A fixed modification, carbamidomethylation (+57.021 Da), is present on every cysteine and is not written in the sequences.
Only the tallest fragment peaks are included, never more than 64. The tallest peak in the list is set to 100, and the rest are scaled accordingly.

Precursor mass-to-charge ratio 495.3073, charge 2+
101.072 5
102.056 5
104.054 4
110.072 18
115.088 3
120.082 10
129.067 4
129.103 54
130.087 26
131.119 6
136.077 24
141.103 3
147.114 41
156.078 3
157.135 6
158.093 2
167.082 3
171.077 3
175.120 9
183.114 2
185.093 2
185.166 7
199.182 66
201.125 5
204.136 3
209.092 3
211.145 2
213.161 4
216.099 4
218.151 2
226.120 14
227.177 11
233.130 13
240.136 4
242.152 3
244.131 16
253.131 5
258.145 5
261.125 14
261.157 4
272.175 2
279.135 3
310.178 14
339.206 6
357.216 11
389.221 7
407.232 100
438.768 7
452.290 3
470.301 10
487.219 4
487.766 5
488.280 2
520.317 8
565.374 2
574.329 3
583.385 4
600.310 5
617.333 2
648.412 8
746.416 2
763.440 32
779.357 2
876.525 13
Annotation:
y1 +K: 147.114
y2 +Y: 310.178
y3 +P: 407.232
y4 +I: 520.317
y5 +K: 648.412
y6 +D: 763.440
y7 +I: 876.525
y7++: 438.768
b2 +II: 227.177
b4 +DK: 470.301
b5 +I: 583.385
y1-H2O: 129.103
y1-NH3: 130.087
y3-H2O: 389.221
y6-NH3: 746.416
b4-H2O: 452.290
b5-H2O: 565.374
a2: 199.182
int(IP): 211.145
int(PY-CO): 233.130
int(DK): 244.131
int(PY): 261.125
int(IDK): 357.216
immonium Y: 136.077
ID: IIDKIPYK (0.99)
Modifications: none; Formula: C48H80N10O12; Theoretical neutral mass: 988.5957 Da; Protein's organism: Candida albicans; Observed mass: 988.600 Da; Order taken from the database: none

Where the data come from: The sample material stems from Candida albicans. Sample details: material: isolated mitochondria; extract: FASP trypsin digest. The peptides come from proteins digested with trypsin. Spectra were acquired by HCD fragmentation; the instrument was LTQ Orbitrap Elite.